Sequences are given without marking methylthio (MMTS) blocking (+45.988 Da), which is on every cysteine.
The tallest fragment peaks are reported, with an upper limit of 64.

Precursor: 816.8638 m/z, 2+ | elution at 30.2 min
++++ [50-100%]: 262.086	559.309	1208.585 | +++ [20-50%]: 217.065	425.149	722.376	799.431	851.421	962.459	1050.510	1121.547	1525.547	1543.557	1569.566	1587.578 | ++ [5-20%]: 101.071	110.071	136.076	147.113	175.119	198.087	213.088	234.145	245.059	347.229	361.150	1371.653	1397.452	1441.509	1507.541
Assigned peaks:
  147.11 y1 +K
  234.15 y2 +S
  347.23 y3 +L
  559.31 y5 +PD
  722.38 y6 +Y
  851.42 y7 +E
  1050.51 y9 +AQ
  1121.55 y10 +A
  1208.59 y11 +S
  1371.65 y12 +Y
  262.09 b2 +M[Oxidation]N
  425.15 b3 +Y
  198.09 b2-CH4SO
  245.06 b2-NH3
  361.15 b3-CH4SO
  213.09 internal-PD
  101.07 imm. Q
  136.08 imm. Y
Call: M[Oxidation]NYSAAQEYPDLSK, 0.99
Mods: oxidation on M1
Molecular formula: C70H105N17O26S
Calculated mass: 1631.7137 Da
Share of listed intensity explained: 70%
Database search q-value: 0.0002
Measured neutral mass: 1631.713 Da
Stretches of unproven order: M1-N2, A6-Q7, P10-D11

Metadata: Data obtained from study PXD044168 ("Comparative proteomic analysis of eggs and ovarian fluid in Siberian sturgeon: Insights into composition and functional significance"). Origin (species): Acipenser baerii. Digested with trypsin. Mass spectrometer used: Orbitrap Exploris 480.